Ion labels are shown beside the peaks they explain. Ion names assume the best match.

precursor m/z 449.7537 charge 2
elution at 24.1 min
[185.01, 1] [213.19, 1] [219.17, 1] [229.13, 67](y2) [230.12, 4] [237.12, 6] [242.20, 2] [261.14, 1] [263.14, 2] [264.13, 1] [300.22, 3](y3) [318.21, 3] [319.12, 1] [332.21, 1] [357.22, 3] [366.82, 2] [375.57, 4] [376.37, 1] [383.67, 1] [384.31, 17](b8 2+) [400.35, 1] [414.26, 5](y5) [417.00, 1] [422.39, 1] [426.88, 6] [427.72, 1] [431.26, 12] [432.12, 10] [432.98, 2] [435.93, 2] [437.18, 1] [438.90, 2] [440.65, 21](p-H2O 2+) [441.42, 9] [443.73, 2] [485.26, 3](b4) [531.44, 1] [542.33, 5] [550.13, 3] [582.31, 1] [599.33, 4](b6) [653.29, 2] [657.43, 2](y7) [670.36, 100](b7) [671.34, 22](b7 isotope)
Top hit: KLDQGGAPL
How sure: very strong, 99%
Chemical formula: C39H67N11O13
Calculated mass: 897.4920 Da
Error: +1.0 ppm
Bond coverage: 5 of 8
Species: Homo sapiens
Neutral mass: 897.493 Da
Termini: one end was not made by the enzyme
Residues whose order the peaks leave open: K1-L2, D3-Q4

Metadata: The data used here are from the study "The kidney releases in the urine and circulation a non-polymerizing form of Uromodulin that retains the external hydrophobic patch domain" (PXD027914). Sample source (organism): Homo sapiens. Sample conditions: method: Orbitrap Fusion Lumos, chymotrypsin digest, CID. Peptides were generated by digestion with chymotrypsin. Fragmentation mode: CID. Fragment m/z values are accurate only to about 0.5.